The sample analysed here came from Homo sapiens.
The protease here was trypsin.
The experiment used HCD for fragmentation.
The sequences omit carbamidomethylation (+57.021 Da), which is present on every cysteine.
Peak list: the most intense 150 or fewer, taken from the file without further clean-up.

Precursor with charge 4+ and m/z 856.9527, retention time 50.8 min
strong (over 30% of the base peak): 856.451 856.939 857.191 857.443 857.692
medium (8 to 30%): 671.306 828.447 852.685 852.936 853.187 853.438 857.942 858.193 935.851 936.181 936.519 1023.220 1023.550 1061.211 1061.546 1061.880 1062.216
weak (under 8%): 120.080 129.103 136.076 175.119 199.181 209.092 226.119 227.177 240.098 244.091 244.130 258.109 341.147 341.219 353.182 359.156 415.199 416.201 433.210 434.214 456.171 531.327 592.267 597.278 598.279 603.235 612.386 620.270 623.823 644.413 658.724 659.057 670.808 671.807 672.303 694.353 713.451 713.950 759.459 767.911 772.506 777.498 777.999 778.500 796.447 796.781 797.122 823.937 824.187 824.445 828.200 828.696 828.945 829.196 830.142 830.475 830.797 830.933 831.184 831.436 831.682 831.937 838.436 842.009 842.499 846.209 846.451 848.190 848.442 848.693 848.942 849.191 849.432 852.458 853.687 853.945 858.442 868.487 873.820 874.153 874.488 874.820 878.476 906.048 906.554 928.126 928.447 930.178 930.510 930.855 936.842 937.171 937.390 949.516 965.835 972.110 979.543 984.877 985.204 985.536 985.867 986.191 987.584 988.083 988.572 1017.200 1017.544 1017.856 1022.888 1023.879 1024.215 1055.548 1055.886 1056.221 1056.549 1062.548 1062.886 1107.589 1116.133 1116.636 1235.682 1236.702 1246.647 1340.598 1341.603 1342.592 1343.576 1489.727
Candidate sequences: {"DKDNFWMTRQEYQEKGVRVLEKLGVTVR": "99%"}
Modified residues: none
Theoretical neutral mass: 3423.7721 Da
Error: +2.8 ppm
Share of listed intensity explained: 22%
Bond coverage: 16 of 27
Organism: Homo sapiens
Stretches of unproven order: T8-R9, Q10-E11, Q13-E14, G16-E21, G24-V27
Assigned peaks:
175.119,y1
531.327,y5
644.413,y6
772.506,y7
713.451,y13++
777.498,y14++
906.048,y16++
987.584,y17++
658.724,y17+++
1116.133,y19++
830.142,y21+++
873.820,y22+++
935.851,y23+++
984.877,y24+++
1022.888,y25+++
828.200,y27++++
244.130,b2
359.156,b3
620.270,b5
937.390,b7
226.119,b2-H2O
341.147,b3-H2O
456.171,b4-NH3
852.458,p-H2O++++
120.080,immonium F
136.076,immonium Y
659.057,y17+++ iso1
713.950,y13++ iso1
777.999,y14++ iso1
778.500,y14++ iso2
828.447,y27++++ iso1
828.696,y27++++ iso2
828.945,y27++++ iso3
830.475,y21+++ iso1
874.153,y22+++ iso1
874.488,y22+++ iso2
874.820,y22+++ iso3
906.554,y16++ iso1
936.181,y23+++ iso1
936.519,y23+++ iso2
985.204,y24+++ iso1
985.536,y24+++ iso2
985.867,y24+++ iso3
988.083,y17++ iso1
1023.220,y25+++ iso1
1023.550,y25+++ iso2
1023.879,y25+++ iso3
1116.636,y19++ iso1